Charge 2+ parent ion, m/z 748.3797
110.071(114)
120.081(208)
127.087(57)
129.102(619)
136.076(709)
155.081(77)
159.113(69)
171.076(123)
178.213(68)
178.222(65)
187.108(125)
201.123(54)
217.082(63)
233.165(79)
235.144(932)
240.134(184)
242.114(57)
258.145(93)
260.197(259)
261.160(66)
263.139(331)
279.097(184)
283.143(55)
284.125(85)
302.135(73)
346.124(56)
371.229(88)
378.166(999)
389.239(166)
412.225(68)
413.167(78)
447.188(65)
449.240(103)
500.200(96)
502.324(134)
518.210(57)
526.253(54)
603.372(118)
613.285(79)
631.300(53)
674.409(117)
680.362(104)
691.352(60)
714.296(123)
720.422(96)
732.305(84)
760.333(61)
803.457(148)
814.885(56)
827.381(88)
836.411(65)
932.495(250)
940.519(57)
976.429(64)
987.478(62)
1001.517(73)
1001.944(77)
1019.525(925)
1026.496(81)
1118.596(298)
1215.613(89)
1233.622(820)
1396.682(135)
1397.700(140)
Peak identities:
m/z 136.076: Y immonium
m/z 159.113: VS-CO internal
m/z 187.108: VS internal
m/z 217.082: SE internal
m/z 235.144: a2
m/z 240.134: EK-H2O internal
m/z 258.145: EK internal
m/z 260.197: y2
m/z 263.139: b2
m/z 279.097: YD internal
m/z 284.125: DVS-H2O internal
m/z 302.135: DVS internal
m/z 346.124: SEE internal
m/z 371.229: y3-H2O
m/z 378.166: b3
m/z 389.239: y3
m/z 502.324: y4
m/z 603.372: y5
m/z 674.409: y6
m/z 803.457: y7
m/z 932.495: y8
m/z 976.429: b9-H2O
m/z 1001.517: y9-H2O
m/z 1019.525: y9
m/z 1118.596: y10
m/z 1215.613: y11-H2O
m/z 1233.622: y11
m/z 1396.682: y12
Peptide candidates:
- VYDVSEEATIEKI 0.99
Molecular formula: C66H106N14O25; Calculated mass: 1494.7454 Da; Explained intensity: 69%; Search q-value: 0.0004; Source protein: Mitochondrial Rho GTPase 2 (RHOT2, Q8IXI1); Position in protein: 81-93; Organism: Homo sapiens; Observed mass: 1494.745 Da

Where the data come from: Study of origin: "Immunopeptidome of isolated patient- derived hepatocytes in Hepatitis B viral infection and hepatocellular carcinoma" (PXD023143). Material from Homo sapiens was analysed. Conditions of this sample: extract: HLA-I bound peptides (immunoprecipitation). Digestion: none; peptides measured without protease treatment. The peptide ions were fragmented by HCD; the mass spectrometer was Orbitrap Fusion Lumos.